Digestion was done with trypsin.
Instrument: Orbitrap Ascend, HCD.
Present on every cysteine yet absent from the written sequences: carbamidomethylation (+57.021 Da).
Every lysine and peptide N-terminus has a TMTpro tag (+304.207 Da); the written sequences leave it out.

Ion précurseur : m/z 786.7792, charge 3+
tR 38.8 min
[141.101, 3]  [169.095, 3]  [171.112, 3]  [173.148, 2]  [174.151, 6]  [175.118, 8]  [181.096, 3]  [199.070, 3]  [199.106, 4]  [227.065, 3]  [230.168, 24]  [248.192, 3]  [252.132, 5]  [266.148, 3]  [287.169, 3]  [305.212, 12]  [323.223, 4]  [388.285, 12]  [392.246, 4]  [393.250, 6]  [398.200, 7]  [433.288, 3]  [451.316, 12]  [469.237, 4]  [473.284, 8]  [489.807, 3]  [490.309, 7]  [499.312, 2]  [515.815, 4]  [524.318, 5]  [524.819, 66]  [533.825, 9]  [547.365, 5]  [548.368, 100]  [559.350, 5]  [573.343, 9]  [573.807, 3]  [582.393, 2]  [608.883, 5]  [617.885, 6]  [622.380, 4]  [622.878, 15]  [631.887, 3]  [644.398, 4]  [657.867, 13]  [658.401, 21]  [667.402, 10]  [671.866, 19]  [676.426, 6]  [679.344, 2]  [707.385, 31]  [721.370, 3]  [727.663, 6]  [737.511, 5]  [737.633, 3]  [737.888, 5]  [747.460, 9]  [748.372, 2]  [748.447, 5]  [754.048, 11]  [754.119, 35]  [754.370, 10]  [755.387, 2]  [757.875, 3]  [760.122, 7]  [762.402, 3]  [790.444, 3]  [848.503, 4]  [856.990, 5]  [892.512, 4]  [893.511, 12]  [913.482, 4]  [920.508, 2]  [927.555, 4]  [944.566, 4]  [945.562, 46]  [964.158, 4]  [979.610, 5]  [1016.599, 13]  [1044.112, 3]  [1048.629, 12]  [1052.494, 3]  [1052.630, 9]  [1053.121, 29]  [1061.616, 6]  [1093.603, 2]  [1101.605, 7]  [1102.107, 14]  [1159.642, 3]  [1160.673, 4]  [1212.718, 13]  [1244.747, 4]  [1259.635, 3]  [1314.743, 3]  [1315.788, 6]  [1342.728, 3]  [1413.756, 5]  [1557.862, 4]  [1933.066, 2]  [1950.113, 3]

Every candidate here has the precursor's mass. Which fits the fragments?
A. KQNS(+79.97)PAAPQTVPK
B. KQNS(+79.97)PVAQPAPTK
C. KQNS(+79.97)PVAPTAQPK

Final answer: C, KQNS(+79.97)PVAPTAQPK. Matched b and y ion counts: 9 for A, 14 for B and 18 for C.

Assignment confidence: 99%
Labelled peaks:
ion	m/z
y1+	451.316
y2+	548.368
y3+	676.426
y4+	747.460
y5+	848.503
y6+	945.562
y6++	473.284
y7+	1016.599
y9+	1212.718
b1+	737.511
b2++	433.288
b3+	979.610
b3++	490.309
b4++	573.807
b6+	1342.728
b6++	671.866
b7+	1413.756
b7++	707.385
y6-H2O+	927.555
b4-H3PO4+	1048.629
b4-H3PO4++	524.819
b5-H3PO4++	573.343
b6-H3PO4+	1244.747
b6-H3PO4++	622.878
b7-H3PO4+	1315.788
b7-H3PO4++	658.401
b11-H3PO4++	856.990
precursor-H3PO4+++	754.119
int AP-CO	141.101
int AP	169.095
int VA	171.112
int PT-H2O	181.096
int PT	199.106
int PTAQ	398.200
cleaved tag	305.212